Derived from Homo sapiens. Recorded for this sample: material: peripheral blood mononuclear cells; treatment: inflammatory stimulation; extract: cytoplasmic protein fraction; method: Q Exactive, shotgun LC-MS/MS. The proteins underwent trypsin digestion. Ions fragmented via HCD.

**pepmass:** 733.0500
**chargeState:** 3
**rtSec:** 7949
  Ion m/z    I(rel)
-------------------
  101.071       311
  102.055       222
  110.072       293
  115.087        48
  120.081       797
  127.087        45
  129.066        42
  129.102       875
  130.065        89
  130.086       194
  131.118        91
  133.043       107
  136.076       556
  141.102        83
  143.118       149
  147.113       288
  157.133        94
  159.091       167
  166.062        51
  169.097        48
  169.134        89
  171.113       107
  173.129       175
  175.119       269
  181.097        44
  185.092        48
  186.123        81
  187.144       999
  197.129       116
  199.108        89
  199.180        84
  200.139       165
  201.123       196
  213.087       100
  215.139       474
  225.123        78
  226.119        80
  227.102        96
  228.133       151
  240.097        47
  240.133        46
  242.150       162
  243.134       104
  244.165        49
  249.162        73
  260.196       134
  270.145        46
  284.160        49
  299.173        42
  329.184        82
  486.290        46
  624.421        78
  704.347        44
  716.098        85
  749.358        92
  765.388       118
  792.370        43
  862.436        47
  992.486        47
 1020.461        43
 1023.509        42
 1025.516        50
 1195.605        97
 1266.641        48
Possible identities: {"TLSLQFVHHIC[+57.0215]ITC[+57.0215]PEIK via the M+1 peak": 0.90}
Bonds covered: 5 of 17; Precursor neutral mass: 2196.128 Da (M+1 peak); Order not shown by the fragments: T1-L2, S3-V7, H8-C14, P15-E16
What each peak is:
  101.071 Q immonium
  102.055 E immonium
  110.072 H immonium
  120.081 F immonium
  129.102 y1-H2O
  130.086 y1-NH3
  133.043 C(cam) immonium
  147.113 y1
  187.144 a2
  197.129 b2-H2O
  215.139 b2
  260.196 y2
  284.160 b3-H2O
  329.184 SLQ internal
  486.290 y4
  704.347 y11 2+
  1025.516 b17 2+